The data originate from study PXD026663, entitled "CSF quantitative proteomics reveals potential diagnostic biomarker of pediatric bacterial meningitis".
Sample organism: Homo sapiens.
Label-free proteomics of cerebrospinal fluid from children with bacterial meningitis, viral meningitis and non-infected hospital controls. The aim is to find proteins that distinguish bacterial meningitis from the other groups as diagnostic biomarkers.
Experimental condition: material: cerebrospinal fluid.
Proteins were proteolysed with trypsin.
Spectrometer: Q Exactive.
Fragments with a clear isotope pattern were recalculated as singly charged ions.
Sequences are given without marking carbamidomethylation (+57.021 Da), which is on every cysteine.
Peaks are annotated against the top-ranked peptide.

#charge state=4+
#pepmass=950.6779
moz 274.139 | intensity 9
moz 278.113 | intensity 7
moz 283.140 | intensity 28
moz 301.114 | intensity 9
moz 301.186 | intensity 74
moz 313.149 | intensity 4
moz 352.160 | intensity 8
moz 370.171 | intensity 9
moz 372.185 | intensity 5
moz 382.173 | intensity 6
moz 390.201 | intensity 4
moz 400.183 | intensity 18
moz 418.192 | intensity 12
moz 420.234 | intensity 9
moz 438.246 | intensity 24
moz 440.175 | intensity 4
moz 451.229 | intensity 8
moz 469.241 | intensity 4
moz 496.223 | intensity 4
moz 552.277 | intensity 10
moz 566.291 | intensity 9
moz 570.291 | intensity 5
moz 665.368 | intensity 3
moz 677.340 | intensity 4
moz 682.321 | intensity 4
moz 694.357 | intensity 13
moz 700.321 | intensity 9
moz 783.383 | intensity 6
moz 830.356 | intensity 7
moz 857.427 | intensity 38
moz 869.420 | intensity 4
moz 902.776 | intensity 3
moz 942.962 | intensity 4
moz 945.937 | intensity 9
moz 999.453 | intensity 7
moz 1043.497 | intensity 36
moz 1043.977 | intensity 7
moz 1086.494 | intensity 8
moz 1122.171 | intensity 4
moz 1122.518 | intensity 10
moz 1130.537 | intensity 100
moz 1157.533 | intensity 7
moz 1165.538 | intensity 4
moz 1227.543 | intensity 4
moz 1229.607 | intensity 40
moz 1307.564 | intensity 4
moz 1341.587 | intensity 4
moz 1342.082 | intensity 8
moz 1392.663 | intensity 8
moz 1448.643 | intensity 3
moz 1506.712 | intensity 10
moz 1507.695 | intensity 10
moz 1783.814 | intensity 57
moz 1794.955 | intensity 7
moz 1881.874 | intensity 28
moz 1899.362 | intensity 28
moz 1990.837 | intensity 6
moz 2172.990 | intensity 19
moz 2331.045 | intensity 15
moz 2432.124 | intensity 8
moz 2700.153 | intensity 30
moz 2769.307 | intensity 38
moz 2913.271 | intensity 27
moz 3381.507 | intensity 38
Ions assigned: none
Proposed peptide: unassigned
Precursor neutral mass: 3798.682 Da